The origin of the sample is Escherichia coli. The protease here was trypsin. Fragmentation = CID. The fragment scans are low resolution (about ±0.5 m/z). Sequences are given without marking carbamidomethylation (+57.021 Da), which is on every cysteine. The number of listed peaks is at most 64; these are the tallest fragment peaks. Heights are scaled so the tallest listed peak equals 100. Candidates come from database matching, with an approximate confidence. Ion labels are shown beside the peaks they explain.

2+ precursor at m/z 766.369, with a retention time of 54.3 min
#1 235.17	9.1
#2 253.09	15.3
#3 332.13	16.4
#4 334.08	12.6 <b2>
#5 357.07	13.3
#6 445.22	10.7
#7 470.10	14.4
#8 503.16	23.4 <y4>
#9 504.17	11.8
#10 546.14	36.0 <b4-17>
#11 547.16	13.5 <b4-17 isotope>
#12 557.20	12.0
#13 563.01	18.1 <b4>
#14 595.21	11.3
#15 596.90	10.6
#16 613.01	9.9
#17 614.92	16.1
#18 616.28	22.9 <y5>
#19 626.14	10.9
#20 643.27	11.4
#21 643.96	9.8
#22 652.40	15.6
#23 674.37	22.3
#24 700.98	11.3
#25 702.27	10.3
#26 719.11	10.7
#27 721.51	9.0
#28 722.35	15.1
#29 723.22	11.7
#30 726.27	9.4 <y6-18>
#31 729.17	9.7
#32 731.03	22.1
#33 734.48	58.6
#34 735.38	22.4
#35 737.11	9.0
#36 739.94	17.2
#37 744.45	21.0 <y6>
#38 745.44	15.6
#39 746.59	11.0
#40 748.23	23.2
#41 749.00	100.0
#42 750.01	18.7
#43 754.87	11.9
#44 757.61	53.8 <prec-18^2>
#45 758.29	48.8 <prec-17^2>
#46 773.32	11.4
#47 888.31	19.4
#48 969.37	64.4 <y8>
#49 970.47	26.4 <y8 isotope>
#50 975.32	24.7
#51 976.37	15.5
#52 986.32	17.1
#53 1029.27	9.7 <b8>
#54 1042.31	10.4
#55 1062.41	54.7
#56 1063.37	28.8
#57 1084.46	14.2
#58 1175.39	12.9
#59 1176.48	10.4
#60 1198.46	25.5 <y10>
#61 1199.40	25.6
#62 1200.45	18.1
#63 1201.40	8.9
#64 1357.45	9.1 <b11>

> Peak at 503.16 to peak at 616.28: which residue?
Gap: 113.12 | Match: leucine or isoleucine (L/I) | Residue mass: 113.08

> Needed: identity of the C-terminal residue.
R, that is, arginine.

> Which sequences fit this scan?
WM[Oxidation]DNPQQLNTLR 99%

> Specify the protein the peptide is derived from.
Putative periplasmic trehalase (treA, Q8XDH7), residues 313 to 324.

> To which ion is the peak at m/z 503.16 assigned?
That peak, m/z 503.16, is y4: the last 4 residues (NTLR), charge 1+.